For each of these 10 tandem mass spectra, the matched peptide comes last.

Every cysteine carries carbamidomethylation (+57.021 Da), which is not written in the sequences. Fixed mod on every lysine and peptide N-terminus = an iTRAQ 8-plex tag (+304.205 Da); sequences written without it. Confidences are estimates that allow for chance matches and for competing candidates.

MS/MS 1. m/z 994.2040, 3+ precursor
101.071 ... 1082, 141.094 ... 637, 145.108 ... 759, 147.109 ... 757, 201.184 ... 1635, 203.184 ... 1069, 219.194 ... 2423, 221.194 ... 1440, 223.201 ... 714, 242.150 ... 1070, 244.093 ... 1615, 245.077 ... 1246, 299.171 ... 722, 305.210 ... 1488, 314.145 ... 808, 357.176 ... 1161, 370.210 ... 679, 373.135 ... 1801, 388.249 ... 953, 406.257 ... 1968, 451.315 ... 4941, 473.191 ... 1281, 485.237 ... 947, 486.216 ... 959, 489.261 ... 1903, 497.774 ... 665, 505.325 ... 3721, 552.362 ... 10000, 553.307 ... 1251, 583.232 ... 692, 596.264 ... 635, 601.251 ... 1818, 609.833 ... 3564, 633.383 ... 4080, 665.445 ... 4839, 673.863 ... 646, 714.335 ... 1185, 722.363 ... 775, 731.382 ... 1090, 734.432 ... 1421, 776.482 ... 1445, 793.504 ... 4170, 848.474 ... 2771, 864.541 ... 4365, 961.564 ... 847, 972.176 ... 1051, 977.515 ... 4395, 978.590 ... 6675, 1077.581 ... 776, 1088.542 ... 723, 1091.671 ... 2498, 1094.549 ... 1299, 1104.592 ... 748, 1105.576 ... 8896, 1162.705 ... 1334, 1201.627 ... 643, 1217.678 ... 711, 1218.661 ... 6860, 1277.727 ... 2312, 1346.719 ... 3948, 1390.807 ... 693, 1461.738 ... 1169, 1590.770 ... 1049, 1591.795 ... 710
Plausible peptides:
- TVQTNEQLQDELDALNAQITK 0.99
Peak assignments: 451.315 y1; 552.362 y2; 665.445 y3; 793.504 y4; 864.541 y5; 978.590 y6; 1091.671 y7; 1162.705 y8; 1277.727 y9; 1390.807 y10; 406.257 b1; 505.325 b2; 633.383 b3; 734.432 b4; 848.474 b5; 977.515 b6; 1105.576 b7; 1218.661 b8; 1346.719 b9; 1461.738 b10; 1590.770 b11; 776.482 y4-NH3; 388.249 y4-H2O^2; 961.564 y6-NH3; 1088.542 b7-NH3; 1201.627 b8-NH3; 1077.581 a7; 242.150 int QL; 244.093 int NE; 245.077 int DE; 299.171 int ALN; 314.145 int NAQ; 357.176 int LQD; 373.135 int QDE; 486.216 int LQDE; 101.071 imm Q; 305.210 intact tag

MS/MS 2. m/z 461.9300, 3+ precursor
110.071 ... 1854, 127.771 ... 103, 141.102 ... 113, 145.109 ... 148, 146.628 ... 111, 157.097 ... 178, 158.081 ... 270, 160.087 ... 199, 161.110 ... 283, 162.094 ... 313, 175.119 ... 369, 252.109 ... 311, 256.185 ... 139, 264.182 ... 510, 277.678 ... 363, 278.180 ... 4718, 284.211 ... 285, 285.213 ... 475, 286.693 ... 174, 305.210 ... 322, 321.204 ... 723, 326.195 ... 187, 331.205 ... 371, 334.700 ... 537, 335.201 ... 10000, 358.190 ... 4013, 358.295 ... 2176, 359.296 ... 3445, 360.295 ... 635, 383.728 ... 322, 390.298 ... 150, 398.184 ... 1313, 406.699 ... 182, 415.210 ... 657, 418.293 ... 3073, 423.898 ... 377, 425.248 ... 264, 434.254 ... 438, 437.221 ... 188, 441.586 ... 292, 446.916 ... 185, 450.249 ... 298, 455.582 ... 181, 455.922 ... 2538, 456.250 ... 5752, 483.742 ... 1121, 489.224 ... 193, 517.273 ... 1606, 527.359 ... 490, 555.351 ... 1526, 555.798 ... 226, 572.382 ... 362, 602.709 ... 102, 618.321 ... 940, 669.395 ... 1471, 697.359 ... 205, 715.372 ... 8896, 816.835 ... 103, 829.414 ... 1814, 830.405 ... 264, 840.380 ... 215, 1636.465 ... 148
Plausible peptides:
- LHNPTGEGVR 0.90
Peak assignments: 175.119 y1; 331.205 y3; 517.273 y5; 618.321 y6; 715.372 y7; 358.190 y7^2; 829.414 y8; 415.210 y8^2; 483.742 y9^2; 418.293 b1; 555.351 b2; 278.180 b2^2; 669.395 b3; 335.201 b3^2; 383.728 b4^2; 434.254 b5^2; 555.798 b8^2; 697.359 y7-H2O; 406.699 y8-NH3^2; 326.195 b3-H2O^2; 425.248 b5-H2O^2; 390.298 a1; 527.359 a2; 455.922 precursor-H2O^3; 456.250 precursor-NH3^3; 157.097 int GV; 252.109 int HN; 110.071 imm H; 305.210 intact tag

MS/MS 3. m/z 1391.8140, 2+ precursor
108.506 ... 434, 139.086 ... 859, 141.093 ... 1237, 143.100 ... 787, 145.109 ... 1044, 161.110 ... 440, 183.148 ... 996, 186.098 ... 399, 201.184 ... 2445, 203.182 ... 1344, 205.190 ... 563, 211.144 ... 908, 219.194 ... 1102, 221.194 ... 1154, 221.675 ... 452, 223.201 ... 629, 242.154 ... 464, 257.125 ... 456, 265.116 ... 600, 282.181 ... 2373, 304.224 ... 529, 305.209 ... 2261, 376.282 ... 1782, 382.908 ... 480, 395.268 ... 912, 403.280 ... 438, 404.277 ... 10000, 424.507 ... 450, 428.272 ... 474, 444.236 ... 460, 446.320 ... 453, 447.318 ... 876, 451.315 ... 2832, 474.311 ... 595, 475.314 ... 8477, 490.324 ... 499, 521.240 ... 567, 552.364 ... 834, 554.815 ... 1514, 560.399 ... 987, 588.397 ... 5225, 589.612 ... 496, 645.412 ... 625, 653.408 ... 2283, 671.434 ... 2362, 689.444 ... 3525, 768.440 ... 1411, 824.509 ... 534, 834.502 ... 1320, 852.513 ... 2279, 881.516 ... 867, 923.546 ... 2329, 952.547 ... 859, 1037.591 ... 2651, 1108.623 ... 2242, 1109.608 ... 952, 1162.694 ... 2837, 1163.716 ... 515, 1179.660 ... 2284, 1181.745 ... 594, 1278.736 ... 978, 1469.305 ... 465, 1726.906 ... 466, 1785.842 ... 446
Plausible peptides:
- VALTYANAAVTLQPIAIDTTK 0.99
Peak assignments: 451.315 y1; 552.364 y2; 653.408 y3; 768.440 y4; 881.516 y5; 952.547 y6; 1162.694 y8; 404.277 b1; 475.314 b2; 588.397 b3; 689.444 b4; 852.513 b5; 923.546 b6; 1037.591 b7; 1108.623 b8; 1179.660 b9; 1278.736 b10; 671.434 b4-H2O; 834.502 b5-H2O; 376.282 a1; 447.318 a2; 560.399 a3; 824.509 a5; 183.148 int PI-CO; 211.144 int PI; 257.125 int ANA; 265.116 int TY; 282.181 int PIA; 305.209 intact tag

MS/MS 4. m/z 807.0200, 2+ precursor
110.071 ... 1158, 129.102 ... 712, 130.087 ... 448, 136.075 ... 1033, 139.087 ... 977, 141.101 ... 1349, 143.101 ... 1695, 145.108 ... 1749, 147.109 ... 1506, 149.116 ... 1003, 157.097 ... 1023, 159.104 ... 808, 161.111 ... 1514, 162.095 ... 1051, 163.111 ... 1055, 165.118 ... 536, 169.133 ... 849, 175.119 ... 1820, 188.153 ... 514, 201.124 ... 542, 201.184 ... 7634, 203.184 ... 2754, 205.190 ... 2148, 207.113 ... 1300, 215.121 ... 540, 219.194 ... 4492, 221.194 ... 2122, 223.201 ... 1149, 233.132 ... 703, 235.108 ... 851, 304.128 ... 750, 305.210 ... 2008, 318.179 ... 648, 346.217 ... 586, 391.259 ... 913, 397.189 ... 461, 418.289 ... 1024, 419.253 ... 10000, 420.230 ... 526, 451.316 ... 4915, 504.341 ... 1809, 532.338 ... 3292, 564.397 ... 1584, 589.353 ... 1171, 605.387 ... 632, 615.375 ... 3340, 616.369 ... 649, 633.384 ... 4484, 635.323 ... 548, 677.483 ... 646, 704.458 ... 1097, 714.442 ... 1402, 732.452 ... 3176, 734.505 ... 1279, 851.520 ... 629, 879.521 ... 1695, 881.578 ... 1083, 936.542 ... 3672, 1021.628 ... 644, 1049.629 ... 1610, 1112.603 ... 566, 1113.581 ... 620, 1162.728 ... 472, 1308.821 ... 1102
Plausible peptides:
- NLTVFGLLK 0.99
Peak assignments: 451.316 y1; 564.397 y2; 677.483 y3; 734.505 y4; 881.578 y5; 419.253 b1; 532.338 b2; 633.384 b3; 732.452 b4; 879.521 b5; 936.542 b6; 1049.629 b7; 615.375 b3-H2O; 714.442 b4-H2O; 391.259 a1; 504.341 a2; 605.387 a3; 704.458 a4; 851.520 a5; 1021.628 a7; 201.124 int TV; 318.179 int FGL; 305.210 intact tag

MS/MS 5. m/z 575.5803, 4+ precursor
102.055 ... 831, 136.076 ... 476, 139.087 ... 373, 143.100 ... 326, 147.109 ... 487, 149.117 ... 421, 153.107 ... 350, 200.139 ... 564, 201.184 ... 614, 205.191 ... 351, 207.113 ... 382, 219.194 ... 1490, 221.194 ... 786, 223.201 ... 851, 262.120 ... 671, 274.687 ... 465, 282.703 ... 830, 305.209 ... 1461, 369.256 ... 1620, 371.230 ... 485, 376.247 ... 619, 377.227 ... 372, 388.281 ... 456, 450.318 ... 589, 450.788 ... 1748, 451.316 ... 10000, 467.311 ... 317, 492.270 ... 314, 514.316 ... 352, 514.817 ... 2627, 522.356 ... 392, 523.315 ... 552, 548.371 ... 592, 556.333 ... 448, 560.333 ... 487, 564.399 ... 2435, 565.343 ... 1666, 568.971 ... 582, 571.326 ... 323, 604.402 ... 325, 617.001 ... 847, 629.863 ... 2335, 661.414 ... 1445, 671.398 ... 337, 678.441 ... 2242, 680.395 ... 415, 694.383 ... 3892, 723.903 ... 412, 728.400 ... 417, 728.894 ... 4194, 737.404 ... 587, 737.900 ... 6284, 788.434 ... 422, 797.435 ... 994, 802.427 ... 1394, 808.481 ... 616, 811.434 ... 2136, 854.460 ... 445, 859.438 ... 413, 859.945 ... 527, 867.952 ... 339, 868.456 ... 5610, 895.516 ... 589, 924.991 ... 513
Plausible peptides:
- KYQTEESFNLK 0.99
Peak assignments: 451.316 y1; 564.399 y2; 282.703 y2^2; 678.441 y3; 369.256 b1^2; 450.788 b2^2; 514.817 b3^2; 565.343 b4^2; 629.863 b5^2; 694.383 b6^2; 737.900 b7^2; 811.434 b8^2; 868.456 b9^2; 924.991 b10^2; 661.414 y3-NH3; 808.481 y4-NH3; 895.516 y5-NH3; 556.333 b4-H2O^2; 728.894 b7-H2O^2; 802.427 b8-H2O^2; 859.945 b9-NH3^2; 571.326 precursor-NH3^4; 102.055 imm E; 136.076 imm Y; 305.209 intact tag

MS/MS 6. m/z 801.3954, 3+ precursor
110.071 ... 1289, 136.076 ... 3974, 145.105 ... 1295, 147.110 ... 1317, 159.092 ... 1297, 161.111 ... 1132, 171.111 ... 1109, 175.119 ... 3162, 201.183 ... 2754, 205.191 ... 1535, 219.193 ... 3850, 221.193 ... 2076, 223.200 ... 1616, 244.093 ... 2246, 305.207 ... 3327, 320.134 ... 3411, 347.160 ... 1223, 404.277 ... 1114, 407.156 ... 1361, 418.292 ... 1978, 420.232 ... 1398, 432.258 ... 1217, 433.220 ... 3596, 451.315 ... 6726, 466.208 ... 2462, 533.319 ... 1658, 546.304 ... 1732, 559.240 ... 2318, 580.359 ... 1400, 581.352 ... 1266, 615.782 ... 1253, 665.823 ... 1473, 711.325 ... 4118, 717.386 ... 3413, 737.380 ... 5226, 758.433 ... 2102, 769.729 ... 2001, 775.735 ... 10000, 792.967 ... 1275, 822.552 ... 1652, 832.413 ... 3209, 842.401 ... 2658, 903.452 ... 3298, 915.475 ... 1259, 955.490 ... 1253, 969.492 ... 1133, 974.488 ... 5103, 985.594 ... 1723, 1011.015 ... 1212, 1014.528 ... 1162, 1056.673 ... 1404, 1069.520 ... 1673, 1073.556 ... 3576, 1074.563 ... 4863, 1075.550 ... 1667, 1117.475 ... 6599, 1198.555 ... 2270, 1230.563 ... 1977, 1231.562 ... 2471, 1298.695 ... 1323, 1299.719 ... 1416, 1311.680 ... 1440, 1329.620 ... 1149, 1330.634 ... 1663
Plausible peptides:
- DGSM(+15.99)YGADLVVAADGIDSAVR 0.99
Peak assignments: 175.119 y1; 432.258 y4; 717.386 y7; 832.413 y8; 903.452 y9; 974.488 y10; 1073.556 y11; 420.232 b1; 711.325 b4; 1117.475 b8; 1230.563 b9; 1329.620 b10; 244.093 int GAD; 407.156 int YGAD; 136.076 imm Y; 1231.562 b9+i; 1330.634 b10+i

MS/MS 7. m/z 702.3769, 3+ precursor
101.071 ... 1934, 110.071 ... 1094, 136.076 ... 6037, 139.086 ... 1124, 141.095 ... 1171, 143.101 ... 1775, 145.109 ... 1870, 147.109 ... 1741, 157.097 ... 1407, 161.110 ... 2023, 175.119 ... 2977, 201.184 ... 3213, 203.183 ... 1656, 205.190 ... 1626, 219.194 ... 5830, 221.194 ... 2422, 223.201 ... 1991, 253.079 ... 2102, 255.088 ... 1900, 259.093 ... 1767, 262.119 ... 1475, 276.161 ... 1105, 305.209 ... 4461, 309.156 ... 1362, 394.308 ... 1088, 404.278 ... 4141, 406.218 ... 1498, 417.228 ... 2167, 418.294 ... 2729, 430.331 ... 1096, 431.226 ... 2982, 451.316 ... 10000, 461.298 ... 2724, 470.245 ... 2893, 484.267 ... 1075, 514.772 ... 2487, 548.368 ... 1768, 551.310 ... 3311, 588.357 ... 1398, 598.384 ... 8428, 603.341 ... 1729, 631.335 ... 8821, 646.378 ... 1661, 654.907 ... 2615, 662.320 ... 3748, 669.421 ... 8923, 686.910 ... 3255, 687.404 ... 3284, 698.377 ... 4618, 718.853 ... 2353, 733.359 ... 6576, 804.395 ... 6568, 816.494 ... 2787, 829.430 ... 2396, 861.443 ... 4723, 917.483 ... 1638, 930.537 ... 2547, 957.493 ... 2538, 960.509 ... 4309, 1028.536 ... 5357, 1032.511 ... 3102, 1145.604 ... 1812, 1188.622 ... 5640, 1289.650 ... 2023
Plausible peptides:
- VM(+15.99)FYVLDLAASNAQSR 0.90
Peak assignments: 175.119 y1; 662.320 y6; 733.359 y7; 804.395 y8; 917.483 y9; 1032.511 y10; 1145.604 y11; 404.278 b1; 551.310 b2; 698.377 b3; 861.443 b4; 960.509 b5; 1188.622 b7; 101.071 imm Q; 136.076 imm Y

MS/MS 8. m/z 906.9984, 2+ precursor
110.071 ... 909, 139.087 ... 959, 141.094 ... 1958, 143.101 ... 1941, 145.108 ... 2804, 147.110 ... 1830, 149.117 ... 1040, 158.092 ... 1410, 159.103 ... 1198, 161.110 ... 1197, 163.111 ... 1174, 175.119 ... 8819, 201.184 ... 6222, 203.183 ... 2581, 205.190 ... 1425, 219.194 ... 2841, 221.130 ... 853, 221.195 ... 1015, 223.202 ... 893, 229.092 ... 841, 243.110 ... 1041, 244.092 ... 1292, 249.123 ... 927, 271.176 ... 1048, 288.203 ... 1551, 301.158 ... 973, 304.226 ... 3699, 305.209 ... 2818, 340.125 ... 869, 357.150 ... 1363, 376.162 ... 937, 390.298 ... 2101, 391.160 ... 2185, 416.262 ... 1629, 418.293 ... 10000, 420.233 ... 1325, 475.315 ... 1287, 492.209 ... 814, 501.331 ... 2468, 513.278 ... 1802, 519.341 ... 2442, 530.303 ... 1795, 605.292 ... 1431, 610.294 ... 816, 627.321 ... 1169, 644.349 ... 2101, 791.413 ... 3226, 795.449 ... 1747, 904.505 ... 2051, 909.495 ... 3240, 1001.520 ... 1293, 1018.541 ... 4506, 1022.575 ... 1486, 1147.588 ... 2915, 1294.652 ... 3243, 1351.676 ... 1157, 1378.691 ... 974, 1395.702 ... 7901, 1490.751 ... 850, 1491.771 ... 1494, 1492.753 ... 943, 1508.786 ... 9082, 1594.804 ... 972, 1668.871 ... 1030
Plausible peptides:
- LTFENLFNNQIR 0.99
Peak assignments: 175.119 y1; 288.203 y2; 416.262 y3; 530.303 y4; 644.349 y5; 791.413 y6; 904.505 y7; 1018.541 y8; 1147.588 y9; 1294.652 y10; 1395.702 y11; 418.293 b1; 519.341 b2; 795.449 b4; 909.495 b5; 1022.575 b6; 158.092 y1-NH3; 271.176 y2-NH3; 513.278 y4-NH3; 627.321 y5-NH3; 1001.520 y8-NH3; 1378.691 y11-NH3; 501.331 b2-H2O; 1508.786 b10-NH3; 390.298 a1; 221.130 int TF-CO; 229.092 int NN; 243.110 int NQ; 244.092 int EN; 249.123 int TF; 357.150 int NNQ; 376.162 int FNN; 391.160 int FEN; 492.209 int TFEN

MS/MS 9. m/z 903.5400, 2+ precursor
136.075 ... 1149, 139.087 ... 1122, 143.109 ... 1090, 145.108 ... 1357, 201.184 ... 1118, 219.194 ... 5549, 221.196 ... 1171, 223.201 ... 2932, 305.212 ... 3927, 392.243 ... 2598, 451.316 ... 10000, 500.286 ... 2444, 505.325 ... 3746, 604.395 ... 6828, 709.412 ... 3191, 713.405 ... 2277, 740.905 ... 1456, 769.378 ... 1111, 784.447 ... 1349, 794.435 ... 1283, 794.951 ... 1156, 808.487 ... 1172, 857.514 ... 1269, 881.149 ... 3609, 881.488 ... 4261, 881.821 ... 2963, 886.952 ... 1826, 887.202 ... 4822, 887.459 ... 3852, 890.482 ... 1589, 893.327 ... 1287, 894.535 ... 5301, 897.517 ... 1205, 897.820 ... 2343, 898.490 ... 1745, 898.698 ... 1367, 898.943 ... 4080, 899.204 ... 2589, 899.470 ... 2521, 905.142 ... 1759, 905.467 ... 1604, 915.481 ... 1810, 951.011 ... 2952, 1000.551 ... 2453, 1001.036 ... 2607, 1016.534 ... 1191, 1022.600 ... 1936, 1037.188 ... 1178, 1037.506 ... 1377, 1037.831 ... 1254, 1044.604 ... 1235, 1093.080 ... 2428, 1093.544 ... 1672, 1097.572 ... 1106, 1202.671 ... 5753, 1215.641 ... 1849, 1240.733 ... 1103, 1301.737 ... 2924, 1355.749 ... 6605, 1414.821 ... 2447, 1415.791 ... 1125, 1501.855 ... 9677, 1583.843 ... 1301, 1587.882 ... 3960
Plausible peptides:
- SIVGTFLAFDK 0.99
Peak assignments: 451.316 y1; 713.405 y3; 784.447 y4; 897.517 y5; 1044.604 y6; 1202.671 y8; 1301.737 y9; 1414.821 y10; 392.243 b1; 505.325 b2; 604.395 b3; 1022.600 b7; 1240.733 b9; 1355.749 b10; 894.535 precursor-H2O^2; 305.212 intact tag

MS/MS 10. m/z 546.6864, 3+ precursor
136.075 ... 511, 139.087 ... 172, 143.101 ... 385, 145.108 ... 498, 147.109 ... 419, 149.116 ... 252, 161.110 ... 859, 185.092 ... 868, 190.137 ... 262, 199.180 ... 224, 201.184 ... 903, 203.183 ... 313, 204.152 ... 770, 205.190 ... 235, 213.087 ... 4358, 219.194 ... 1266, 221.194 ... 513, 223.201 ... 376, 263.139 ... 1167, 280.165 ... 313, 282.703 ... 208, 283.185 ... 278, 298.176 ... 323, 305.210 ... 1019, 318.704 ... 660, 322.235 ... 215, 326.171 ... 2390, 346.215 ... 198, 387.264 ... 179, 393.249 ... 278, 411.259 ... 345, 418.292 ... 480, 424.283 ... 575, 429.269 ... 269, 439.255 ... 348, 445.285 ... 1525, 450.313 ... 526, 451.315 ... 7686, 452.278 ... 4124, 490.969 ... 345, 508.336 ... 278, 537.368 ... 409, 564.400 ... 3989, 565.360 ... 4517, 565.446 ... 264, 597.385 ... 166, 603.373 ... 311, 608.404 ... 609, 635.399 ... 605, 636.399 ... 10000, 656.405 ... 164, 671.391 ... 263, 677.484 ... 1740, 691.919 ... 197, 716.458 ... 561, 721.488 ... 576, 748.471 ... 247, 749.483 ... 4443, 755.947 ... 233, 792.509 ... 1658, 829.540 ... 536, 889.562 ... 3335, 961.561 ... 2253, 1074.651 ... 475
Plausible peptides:
- FIALPDLLK 0.99
Peak assignments: 451.315 y1; 564.400 y2; 282.703 y2^2; 677.484 y3; 792.509 y4; 889.562 y5; 445.285 y5^2; 452.278 b1; 565.360 b2; 636.399 b3; 749.483 b4; 961.561 b6; 1074.651 b7; 424.283 a1; 537.368 a2; 608.404 a3; 721.488 a4; 185.092 int PD-CO; 213.087 int PD; 326.171 int LPD; 439.255 int LPDL; 305.210 intact tag

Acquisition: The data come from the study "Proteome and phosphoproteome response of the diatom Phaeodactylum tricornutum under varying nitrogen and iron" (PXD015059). Sample from Phaeodactylum tricornutum. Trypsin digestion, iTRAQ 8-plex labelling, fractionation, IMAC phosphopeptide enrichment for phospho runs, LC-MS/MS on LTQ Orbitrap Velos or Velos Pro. Peptides were produced with trypsin as the protease. Note that the instrument was LTQ Orbitrap Velos.